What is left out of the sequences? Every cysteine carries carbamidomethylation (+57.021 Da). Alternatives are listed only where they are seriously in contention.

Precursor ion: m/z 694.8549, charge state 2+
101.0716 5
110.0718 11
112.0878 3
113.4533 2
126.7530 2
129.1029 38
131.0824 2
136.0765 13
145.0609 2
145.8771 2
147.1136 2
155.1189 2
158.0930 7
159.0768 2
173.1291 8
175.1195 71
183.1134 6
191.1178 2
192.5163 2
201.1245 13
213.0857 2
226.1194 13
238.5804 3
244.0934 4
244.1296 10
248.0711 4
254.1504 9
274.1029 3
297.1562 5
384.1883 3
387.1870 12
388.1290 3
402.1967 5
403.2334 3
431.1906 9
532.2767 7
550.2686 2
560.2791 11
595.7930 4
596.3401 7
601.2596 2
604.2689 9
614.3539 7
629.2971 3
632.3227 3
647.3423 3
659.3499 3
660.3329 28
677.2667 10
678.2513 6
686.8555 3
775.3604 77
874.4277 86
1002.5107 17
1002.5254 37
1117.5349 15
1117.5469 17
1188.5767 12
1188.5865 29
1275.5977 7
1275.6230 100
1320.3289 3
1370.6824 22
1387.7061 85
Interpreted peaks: y1 +R = 175.1195, y3 +VE = 403.2334, y4 +E = 532.2767, y5 +Q = 660.3329, y6 +D = 775.3604, y7 +V = 874.4277, y8 +K = 1002.5254, y9 +D = 1117.5469, y10 +A = 1188.5865, y11 +S = 1275.6230, b2 +IS = 201.1245, b4 +AD = 387.1870, b6 +KV = 614.3539, y1-NH3 = 158.0930, y9-H2O²⁺ = 550.2686, b2-H2O = 183.1134, b3-H2O = 254.1504, b6-H2O = 596.3401, a2 = 173.1291, SA-CO internal = 131.0824, SA internal = 159.0768, DQ internal = 244.0934, DK internal = 244.1296, SAD internal = 274.1029, SADK internal = 402.1967, immonium Q = 101.0716, immonium R-NH3 = 112.0878
Candidate: ISADKVDQEVER
Certainty: 0.99
Not ruled out: -
PTMs: none
Explained intensity: 62%
Measured neutral mass: 1387.695 Da
Residues whose order the peaks leave open: V10-E11

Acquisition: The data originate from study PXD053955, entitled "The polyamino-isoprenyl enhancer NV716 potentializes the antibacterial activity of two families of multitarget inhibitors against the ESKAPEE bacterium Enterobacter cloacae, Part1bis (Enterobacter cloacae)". Organism of origin: Enterobacter cloacae. Sample details: strain: ATCC 23355; material: cell lysate; extract: streptavidin enrichment of click-labelled proteins. Protease used: trypsin. For these measurements the instrument was Q Exactive Plus. Processing: isotope clusters collapsed and converted to charge 1; other peaks left as measured.